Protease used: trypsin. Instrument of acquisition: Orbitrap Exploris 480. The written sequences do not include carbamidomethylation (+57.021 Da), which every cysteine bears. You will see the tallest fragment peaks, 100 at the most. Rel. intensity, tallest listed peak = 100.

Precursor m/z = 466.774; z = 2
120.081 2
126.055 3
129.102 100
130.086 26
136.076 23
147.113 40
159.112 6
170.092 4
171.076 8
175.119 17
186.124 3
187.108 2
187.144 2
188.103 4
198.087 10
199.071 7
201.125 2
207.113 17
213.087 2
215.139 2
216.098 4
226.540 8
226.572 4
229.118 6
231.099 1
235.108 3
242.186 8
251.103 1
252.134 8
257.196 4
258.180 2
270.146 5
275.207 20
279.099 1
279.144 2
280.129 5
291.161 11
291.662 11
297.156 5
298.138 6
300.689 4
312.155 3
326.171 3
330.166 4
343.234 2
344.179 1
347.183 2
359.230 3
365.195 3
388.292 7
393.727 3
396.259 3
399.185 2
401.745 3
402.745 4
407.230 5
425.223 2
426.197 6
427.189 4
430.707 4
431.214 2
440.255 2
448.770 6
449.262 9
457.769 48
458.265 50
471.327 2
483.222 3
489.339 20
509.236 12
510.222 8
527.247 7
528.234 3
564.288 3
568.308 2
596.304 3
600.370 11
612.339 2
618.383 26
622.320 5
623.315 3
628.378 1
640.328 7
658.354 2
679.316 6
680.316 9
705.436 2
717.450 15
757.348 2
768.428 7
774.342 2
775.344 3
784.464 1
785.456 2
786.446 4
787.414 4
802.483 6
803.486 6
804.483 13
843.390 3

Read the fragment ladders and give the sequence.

With m/z 466.774 and charge 2+, the precursor has a neutral mass of 931.533 Da.

y series, read from the C-terminus, starting from water plus a proton (19.018):
y1 147.113: +128.095 = K
y2 275.207: +128.094 = K
y3 388.292: +113.085 = L/I
y4 489.339: +101.047 = T
y5 618.383: +129.044 = E
y6 717.450: +99.067 = V
y7 804.483: +87.033 = S
Going from the last y ion to the whole peptide (MH+): 128.06 = Q

Peptide: QSVETLKK | calculated mass: 931.534 Da. The steps do not tell L from I, so the letters chosen there are not shown by the ladders.

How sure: very high, 99%
Fragment ions:
147.113: y1
275.207: y2
388.292: y3
489.339: y4
618.383: y5
717.450: y6
359.230: y6²⁺
804.483: y7
402.745: y7²⁺
216.098: b2
129.102: y1-H2O
130.086: y1-NH3
257.196: y2-H2O
258.180: y2-NH3
471.327: y4-H2O
600.370: y5-H2O
300.689: y5-H2O²⁺
198.087: b2-H2O
199.071: b2-NH3
297.156: b3-H2O
298.138: b3-NH3
426.197: b4-H2O
527.247: b5-H2O
528.234: b5-NH3
640.328: b6-H2O
768.428: b7-H2O
188.103: a2
457.769: prec-H2O²⁺
458.265: prec-NH3²⁺
159.112: SV-CO internal
187.108: SV internal
187.144: TL-CO internal
201.125: VE-CO internal
213.087: ET-H2O internal
215.139: TL internal
229.118: VE internal
231.099: ET internal
242.186: LK internal
312.155: VET-H2O internal
326.171: ETL-H2O internal
330.166: VET internal
343.234: TLK internal
344.179: ETL internal